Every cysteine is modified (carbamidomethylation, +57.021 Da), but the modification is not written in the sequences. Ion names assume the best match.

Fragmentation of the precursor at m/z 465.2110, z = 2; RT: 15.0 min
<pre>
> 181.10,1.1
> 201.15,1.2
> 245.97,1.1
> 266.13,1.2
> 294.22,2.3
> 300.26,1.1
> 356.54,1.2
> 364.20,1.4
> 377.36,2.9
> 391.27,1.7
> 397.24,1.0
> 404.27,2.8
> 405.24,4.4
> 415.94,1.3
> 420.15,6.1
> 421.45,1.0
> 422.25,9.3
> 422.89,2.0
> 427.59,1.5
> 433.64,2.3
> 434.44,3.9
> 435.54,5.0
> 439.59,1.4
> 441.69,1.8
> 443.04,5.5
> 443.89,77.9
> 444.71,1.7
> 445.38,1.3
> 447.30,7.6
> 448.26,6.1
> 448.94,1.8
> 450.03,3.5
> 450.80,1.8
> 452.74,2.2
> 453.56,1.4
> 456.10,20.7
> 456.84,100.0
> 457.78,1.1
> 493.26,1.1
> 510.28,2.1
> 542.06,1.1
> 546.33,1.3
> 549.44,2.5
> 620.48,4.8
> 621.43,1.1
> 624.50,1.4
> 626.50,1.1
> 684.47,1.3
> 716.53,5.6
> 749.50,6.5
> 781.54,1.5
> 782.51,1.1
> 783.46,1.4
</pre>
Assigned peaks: 456.10 -> parent-H2O++; 749.50 -> y6+; 620.48 -> y5+; 549.44 -> y4+; 510.28 -> b4+; 621.43 -> y5+ isotope
Putative IDs:
#1 (+43.01)-HEAEICK (prob. 0.60)

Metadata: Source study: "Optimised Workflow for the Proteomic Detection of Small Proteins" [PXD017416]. The sample analysed here came from Bacillus subtilis subsp. subtilis str. 168. The sample: strain: 168 trp+; material: cells; extract: Lys-C digest; method: LTQ Orbitrap Elite, CID. Fragmentation was done with CID. Fragment tolerance: 0.5 m/z.